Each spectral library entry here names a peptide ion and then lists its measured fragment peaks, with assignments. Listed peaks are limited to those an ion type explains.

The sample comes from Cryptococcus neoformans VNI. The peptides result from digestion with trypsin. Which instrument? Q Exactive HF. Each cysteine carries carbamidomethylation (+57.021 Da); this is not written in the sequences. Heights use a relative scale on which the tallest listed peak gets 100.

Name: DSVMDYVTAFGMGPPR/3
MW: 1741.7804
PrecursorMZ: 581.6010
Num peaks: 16
70.066 29 imm P
72.081 86 imm V
74.061 20 imm T
104.053 41 imm M
120.081 100 imm F
136.076 13 imm Y
175.072 8 a2
175.119 11 y1
203.066 12 b2
284.124 27 b3-18
302.135 9 b3
369.224 31 y3
426.244 64 y4
557.285 23 y5
614.308 57 y6
761.378 16 y7
Confidence in the match: 99%

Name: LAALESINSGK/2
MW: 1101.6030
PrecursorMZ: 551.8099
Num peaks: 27
60.045 3 imm S
84.045 5 imm E-18
84.081 22 imm K-17
86.097 100 imm L/I
101.108 3 imm K
102.055 5 imm E
129.102 32 y1-18
130.086 6 y1-17
147.112 19 y1
157.133 37 a2
173.128 4 int. SI-28
185.128 54 b2
201.123 5 int. SI
204.134 4 y2
215.139 3 int. LE-28
243.134 3 int. LE
256.165 29 b3
291.165 3 y3
341.253 6 a4
369.248 3 b4
385.207 4 int. AALE
405.207 3 y4
518.293 4 y5
605.324 12 y6
734.367 12 y7
847.449 5 y8
918.483 3 y9
Confidence in the match: 99%